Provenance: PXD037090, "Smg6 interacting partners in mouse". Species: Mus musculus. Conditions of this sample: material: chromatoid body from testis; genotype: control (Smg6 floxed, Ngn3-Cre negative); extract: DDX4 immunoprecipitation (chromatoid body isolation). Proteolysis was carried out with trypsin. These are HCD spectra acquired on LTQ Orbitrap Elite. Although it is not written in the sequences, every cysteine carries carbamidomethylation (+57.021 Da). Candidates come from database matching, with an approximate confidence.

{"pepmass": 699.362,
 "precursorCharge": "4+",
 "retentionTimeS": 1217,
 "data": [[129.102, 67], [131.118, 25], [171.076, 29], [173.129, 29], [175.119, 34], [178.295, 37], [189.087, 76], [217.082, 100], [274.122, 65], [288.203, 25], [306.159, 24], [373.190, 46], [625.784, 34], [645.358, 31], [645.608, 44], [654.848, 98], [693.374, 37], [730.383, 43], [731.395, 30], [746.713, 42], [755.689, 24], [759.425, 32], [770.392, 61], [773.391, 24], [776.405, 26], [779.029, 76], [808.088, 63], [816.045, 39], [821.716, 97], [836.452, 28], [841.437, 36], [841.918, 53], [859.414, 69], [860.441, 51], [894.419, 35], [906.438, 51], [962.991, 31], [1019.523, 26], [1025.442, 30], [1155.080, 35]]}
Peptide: LCVLAAELLEHCNAQKGQPAYRPR
Probability correct: 99%
Could also be: none found
Modified residues: only the fixed ones; Molecular formula: C120H196N38O35S2; Backbone bonds with an ion: 12 of 23; Protein's organism: Mus musculus; Order not fixed by the main ion series: L1-C2, A6-E7, N13-Q18, P19-P23
Fragment ions:
274.12 b_2
808.09 y_21+++
770.39 y_20+++
841.92 y_14++
906.44 y_15++
373.19 b_3
746.71 y_19+++
693.37 y_12++
1155.08 y_20++
175.12 y_1
759.43 y_6
962.99 y_16++
1019.52 y_17++
773.39 y_13++